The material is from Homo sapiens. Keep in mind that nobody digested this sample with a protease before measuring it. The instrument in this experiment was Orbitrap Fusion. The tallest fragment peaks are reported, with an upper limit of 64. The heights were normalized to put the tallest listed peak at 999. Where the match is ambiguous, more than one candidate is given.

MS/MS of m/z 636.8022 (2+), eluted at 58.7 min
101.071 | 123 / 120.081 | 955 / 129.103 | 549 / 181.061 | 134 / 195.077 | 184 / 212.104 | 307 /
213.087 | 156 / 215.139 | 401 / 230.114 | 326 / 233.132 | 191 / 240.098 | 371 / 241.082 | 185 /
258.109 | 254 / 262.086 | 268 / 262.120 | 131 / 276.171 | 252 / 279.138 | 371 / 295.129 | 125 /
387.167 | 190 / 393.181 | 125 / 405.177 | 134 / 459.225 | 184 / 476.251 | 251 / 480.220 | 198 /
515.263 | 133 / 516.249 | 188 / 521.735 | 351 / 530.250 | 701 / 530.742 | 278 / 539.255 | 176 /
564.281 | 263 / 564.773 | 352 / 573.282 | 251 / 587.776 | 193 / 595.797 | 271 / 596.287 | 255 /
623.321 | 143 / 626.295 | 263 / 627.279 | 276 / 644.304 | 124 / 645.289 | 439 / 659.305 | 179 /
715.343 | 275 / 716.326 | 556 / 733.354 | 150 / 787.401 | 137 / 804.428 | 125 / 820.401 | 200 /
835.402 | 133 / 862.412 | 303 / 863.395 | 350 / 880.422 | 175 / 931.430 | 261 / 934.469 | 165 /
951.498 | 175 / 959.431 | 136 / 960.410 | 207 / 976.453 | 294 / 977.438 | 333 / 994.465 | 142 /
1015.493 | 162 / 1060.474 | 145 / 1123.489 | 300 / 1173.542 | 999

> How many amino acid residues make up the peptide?
10 residues in total.

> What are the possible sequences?
QEFKEAFNM[Oxidation]I
ID confidence: 99%

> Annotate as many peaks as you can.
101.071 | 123 a1 / 120.081 | 955 Imm-F / 129.103 | 549 ? / 181.061 | 134 ? / 195.077 | 184 ? / 212.104 | 307 ? /
213.087 | 156 ? / 215.139 | 401 y2-CH4SO / 230.114 | 326 a2 / 233.132 | 191 ? / 240.098 | 371 b2-H2O / 241.082 | 185 b2-NH3 /
258.109 | 254 b2 / 262.086 | 268 NM[Oxidation] internal / 262.120 | 131 FN internal / 276.171 | 252 FK internal / 279.138 | 371 y2 / 295.129 | 125 ? /
387.167 | 190 b3-H2O / 393.181 | 125 y3 / 405.177 | 134 b3 / 459.225 | 184 ? / 476.251 | 251 y4-CH4SO / 480.220 | 198 ? /
515.263 | 133 b4-H2O / 516.249 | 188 b4-NH3 / 521.735 | 351 ? / 530.250 | 701 ? / 530.742 | 278 ? / 539.255 | 176 ? /
564.281 | 263 ? / 564.773 | 352 ? / 573.282 | 251 ? / 587.776 | 193 ? / 595.797 | 271 ? / 596.287 | 255 ? /
623.321 | 143 ? / 626.295 | 263 ? / 627.279 | 276 ? / 644.304 | 124 b5-H2O / 645.289 | 439 b5-NH3 / 659.305 | 179 ? /
715.343 | 275 b6-H2O / 716.326 | 556 b6-NH3 / 733.354 | 150 b6 / 787.401 | 137 ? / 804.428 | 125 y7-CH4SO / 820.401 | 200 ? /
835.402 | 133 ? / 862.412 | 303 b7-H2O / 863.395 | 350 b7-NH3 / 880.422 | 175 b7 / 931.430 | 261 ? / 934.469 | 165 ? /
951.498 | 175 y8-CH4SO / 959.431 | 136 ? / 960.410 | 207 ? / 976.453 | 294 b8-H2O / 977.438 | 333 b8-NH3 / 994.465 | 142 b8 /
1015.493 | 162 y8 / 1060.474 | 145 ? / 1123.489 | 300 b9-H2O / 1173.542 | 999 ?